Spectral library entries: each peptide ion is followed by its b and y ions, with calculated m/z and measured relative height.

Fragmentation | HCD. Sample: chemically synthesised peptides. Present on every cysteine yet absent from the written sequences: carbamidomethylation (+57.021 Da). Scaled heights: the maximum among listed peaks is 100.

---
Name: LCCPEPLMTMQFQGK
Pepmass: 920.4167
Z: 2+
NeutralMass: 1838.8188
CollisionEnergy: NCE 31
Mz: [147.113, 204.134, 274.122, 332.193, 434.153, 479.261, 590.796, 607.320, 660.248, 703.844, 738.360, 783.859, 839.408, 870.385, 970.448, 1001.425, 1083.533, 1180.585, 1309.628, 1361.572, 1406.681, 1566.711]
intensity: [3, 17, 70, 10, 38, 23, 17, 19, 7, 5, 19, 21, 32, 3, 31, 1, 8, 100, 8, 1, 77, 13]
annotation: ["y1", "y2", "b2", "y3", "b3", "y4", "y10++", "y5", "b5", "y12++", "y6", "y13++", "y7", "b7", "y8", "b8", "y9", "y10", "y11", "b11", "y12", "y13"]

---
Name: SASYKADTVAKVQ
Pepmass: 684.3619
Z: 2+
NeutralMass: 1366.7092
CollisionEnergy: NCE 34
Mz: [147.076, 159.076, 246.108, 246.145, 374.240, 409.172, 412.693, 445.277, 462.227, 480.280, 497.746, 537.267, 544.345, 561.811, 605.327, 608.304, 611.327, 640.846, 645.393, 723.331, 760.420, 824.378, 831.457, 923.447, 959.552, 994.484, 1122.579, 1209.647, 1221.647]
intensity: [98, 54, 66, 100, 56, 10, 2, 38, 1, 25, 1, 12, 7, 10, 10, 32, 41, 2, 11, 22, 14, 19, 27, 27, 15, 36, 13, 3, 4]
annotation: ["y1", "b2", "b3", "y2", "y3", "b4", "b8++", "y4", "b9++", "y9++", "b10++", "b5", "y5", "y10++", "y11++", "b6", "b12++", "y12++", "y6", "b7", "y7", "b8", "y8", "b9", "y9", "b10", "b11", "y11", "b12"]

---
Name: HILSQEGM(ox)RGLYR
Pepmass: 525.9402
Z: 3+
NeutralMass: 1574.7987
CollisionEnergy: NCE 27
Mz: [175.119, 251.150, 332.698, 338.182, 364.234, 434.727, 451.266, 508.288, 563.277, 579.325, 606.793, 619.819, 663.335, 701.351, 708.367, 719.877]
intensity: [3, 29, 1, 1, 2, 5, 1, 2, 2, 1, 12, 1, 100, 2, 2, 32]
annotation: ["y1", "b2", "y5++", "y2", "b3", "y7++", "y3", "y4", "y9++", "b5", "y10++", "b11++", "y11++", "b12++", "b6", "y12++"]

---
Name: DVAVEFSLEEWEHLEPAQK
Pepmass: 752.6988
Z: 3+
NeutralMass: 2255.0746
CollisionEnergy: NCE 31
Mz: [147.113, 215.103, 275.171, 286.140, 346.208, 385.208, 411.727, 443.261, 476.248, 514.251, 569.288, 572.304, 633.809, 685.388, 698.331, 754.873, 798.389, 822.447, 871.923, 936.444, 951.489, 985.978, 1021.497, 1137.569, 1266.611, 1395.654, 1508.738, 1595.770]
intensity: [25, 100, 9, 93, 5, 10, 3, 84, 3, 3, 3, 11, 5, 10, 14, 14, 27, 18, 19, 22, 11, 8, 10, 12, 13, 11, 4, 5]
annotation: ["y1", "b2", "y2", "b3", "y3", "b4", "y7++", "y4", "y8++", "b5", "y9++", "y5", "y10++", "y6", "y11++", "y12++", "y13++", "y7", "y14++", "y15++", "y8", "y16++", "y17++", "y9", "y10", "y11", "y12", "y13"]

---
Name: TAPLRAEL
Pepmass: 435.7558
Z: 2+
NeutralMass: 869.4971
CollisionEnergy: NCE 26
Mz: [132.102, 173.092, 261.145, 270.145, 270.169, 305.687, 349.713, 370.208, 385.232, 488.283, 539.330, 601.367, 610.367, 698.420, 739.410, 769.457]
intensity: [2, 13, 1, 1, 1, 1, 100, 1, 1, 3, 1, 6, 1, 45, 1, 1]
annotation: ["y1", "b2", "y2", "b3", "b5++", "b6++", "y6++", "b7++", "y7++", "y4", "b5", "y5", "b6", "y6", "b7", "y7"]

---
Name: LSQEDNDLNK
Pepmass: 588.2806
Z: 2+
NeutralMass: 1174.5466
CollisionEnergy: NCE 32
Mz: [147.113, 201.123, 261.156, 374.240, 489.267, 531.739, 603.310, 718.337, 802.321, 847.379, 975.438, 1062.470]
intensity: [84, 32, 41, 20, 12, 15, 16, 49, 12, 100, 26, 54]
annotation: ["y1", "b2", "y2", "y3", "y4", "y9++", "y5", "y6", "b7", "y7", "y8", "y9"]

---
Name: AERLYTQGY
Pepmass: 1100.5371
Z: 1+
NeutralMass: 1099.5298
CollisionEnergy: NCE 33
Mz: [182.081, 201.087, 357.188, 367.161, 468.209, 470.272, 631.272, 633.336, 734.383, 744.356, 862.442, 900.457, 919.463, 1029.500]
intensity: [8, 20, 71, 22, 14, 18, 11, 22, 17, 7, 17, 100, 29, 6]
annotation: ["y1", "b2", "b3", "y3", "y4", "b4", "y5", "b5", "b6", "y6", "b7", "y7", "b8", "y8"]

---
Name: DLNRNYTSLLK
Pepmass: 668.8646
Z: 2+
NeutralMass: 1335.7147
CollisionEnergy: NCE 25
Mz: [147.113, 229.118, 260.197, 373.281, 439.212, 460.313, 482.728, 499.262, 539.270, 554.809, 561.361, 595.812, 611.351, 613.305, 724.424, 776.369, 838.467, 877.416, 964.448, 1077.532, 1108.611, 1190.616]
intensity: [58, 3, 46, 8, 3, 10, 6, 3, 11, 4, 7, 6, 100, 3, 3, 5, 5, 11, 25, 74, 2, 75]
annotation: ["y1", "b2", "y2", "y3", "b7++", "y4", "b8++", "b4", "b9++", "y9++", "y5", "b10++", "y10++", "b5", "y6", "b6", "y7", "b7", "b8", "b9", "y9", "b10"]

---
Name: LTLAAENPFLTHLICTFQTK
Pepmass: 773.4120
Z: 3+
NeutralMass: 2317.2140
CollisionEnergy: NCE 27
Mz: [147.113, 215.139, 248.160, 328.223, 376.219, 399.260, 470.297, 523.287, 574.300, 599.340, 624.335, 624.824, 681.366, 713.383, 754.900, 784.366, 803.427, 860.448, 897.450, 924.969, 960.488, 996.006, 1010.534, 1052.548, 1103.072, 1147.593, 1248.641, 1361.725, 1508.793, 1605.846]
intensity: [1, 33, 4, 6, 3, 12, 3, 3, 1, 2, 3, 3, 2, 1, 2, 7, 44, 30, 8, 45, 96, 100, 6, 64, 12, 6, 7, 2, 2, 3]
annotation: ["y1", "b2", "y2", "b3", "y3", "b4", "b5", "y4", "y9++", "b6", "y5", "y10++", "y11++", "b7", "y12++", "y6", "y13++", "y14++", "y7", "y15++", "y16++", "y17++", "y8", "y18++", "y19++", "y9", "y10", "y11", "y12", "y13"]

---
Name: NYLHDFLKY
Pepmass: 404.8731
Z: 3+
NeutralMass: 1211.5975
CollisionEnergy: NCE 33
Mz: [182.081, 278.114, 310.176, 411.711, 423.260, 468.253, 549.785, 570.329, 685.356, 822.414]
intensity: [72, 4, 97, 100, 31, 52, 3, 14, 26, 17]
annotation: ["y1", "b2", "y2", "y6++", "y3", "y7++", "y8++", "y4", "y5", "y6"]

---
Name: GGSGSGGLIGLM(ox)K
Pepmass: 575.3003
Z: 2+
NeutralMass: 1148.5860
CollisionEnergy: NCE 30
Mz: [115.050, 147.113, 202.082, 259.104, 294.148, 346.136, 407.232, 464.254, 474.763, 518.279, 546.790, 573.263, 577.338, 690.422, 747.443, 804.465, 891.497, 948.518, 1003.488]
intensity: [10, 67, 29, 14, 39, 9, 11, 100, 8, 16, 7, 8, 52, 10, 38, 87, 41, 38, 6]
annotation: ["b2", "y1", "b3", "b4", "y2", "b5", "y3", "y4", "y10++", "y11++", "y12++", "b8", "y5", "y6", "y7", "y8", "y9", "y10", "b12"]

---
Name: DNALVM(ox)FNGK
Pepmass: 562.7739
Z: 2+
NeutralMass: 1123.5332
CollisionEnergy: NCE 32
Mz: [147.113, 204.134, 230.077, 301.114, 318.177, 356.178, 412.720, 414.198, 465.246, 513.267, 612.281, 711.349, 824.433, 895.471]
intensity: [4, 7, 100, 71, 15, 3, 1, 10, 24, 1, 45, 71, 32, 17]
annotation: ["y1", "y2", "b2", "b3", "y3", "y6++", "y7++", "b4", "y4", "b5", "y5", "y6", "y7", "y8"]

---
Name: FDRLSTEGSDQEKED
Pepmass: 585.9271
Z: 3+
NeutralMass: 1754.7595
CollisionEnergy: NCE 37
Mz: [134.045, 263.087, 382.159, 391.182, 419.204, 497.235, 520.225, 532.288, 619.320, 648.284, 720.367, 763.310, 849.410, 906.432, 907.364, 993.464, 1108.491]
intensity: [70, 5, 8, 100, 76, 9, 61, 40, 73, 27, 74, 34, 74, 51, 36, 10, 36]
annotation: ["y1", "y2", "y6++", "y3", "b3", "b9++", "y4", "b4", "b5", "y5", "b6", "y6", "b7", "b8", "y8", "b9", "b10"]